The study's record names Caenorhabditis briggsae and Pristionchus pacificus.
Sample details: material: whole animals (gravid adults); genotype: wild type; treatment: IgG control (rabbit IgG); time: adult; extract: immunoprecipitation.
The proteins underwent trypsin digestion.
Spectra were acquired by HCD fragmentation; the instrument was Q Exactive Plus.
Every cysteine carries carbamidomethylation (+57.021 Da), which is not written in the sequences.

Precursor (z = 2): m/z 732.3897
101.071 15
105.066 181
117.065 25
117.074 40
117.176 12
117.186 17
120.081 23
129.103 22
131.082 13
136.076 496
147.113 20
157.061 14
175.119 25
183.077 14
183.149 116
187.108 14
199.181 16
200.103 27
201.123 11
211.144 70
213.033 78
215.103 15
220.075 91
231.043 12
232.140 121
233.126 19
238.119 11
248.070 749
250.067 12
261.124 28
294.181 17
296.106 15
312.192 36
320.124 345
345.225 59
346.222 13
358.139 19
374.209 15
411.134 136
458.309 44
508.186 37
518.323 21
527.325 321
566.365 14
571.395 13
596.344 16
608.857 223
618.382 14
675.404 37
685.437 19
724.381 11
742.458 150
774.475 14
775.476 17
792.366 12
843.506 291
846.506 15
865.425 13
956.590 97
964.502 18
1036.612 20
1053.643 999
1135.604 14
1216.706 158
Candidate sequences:
- SCYPITGNLLIGR: near certain, 99%
Modifications: only the fixed ones
Elemental formula: C64H106N18O19S
Monoisotopic mass: 1462.7602 Da
Error: +3.1 ppm
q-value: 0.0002
Fragment annotation:
175.119 → y1+ +R
232.140 → y2+ +G
345.225 → y3+ +I
458.309 → y4+ +L
571.395 → y5+ +L
685.437 → y6+ +N
742.458 → y7+ +G
843.506 → y8+ +T
956.590 → y9+ +I
1053.643 → y10+ +P
527.325 → y10++
1216.706 → y11+ +Y
608.857 → y11++
248.070 → b2+ +SC
411.134 → b3+ +Y
508.186 → b4+ +P
1036.612 → y10-NH3+
518.323 → y10-H2O++
220.075 → a2+
183.149 → internal PI-CO
211.144 → internal PI
261.124 → internal YP
294.181 → internal PIT-H2O
312.192 → internal PIT
374.209 → internal YPI
596.344 → internal PITGNL
136.076 → immonium Y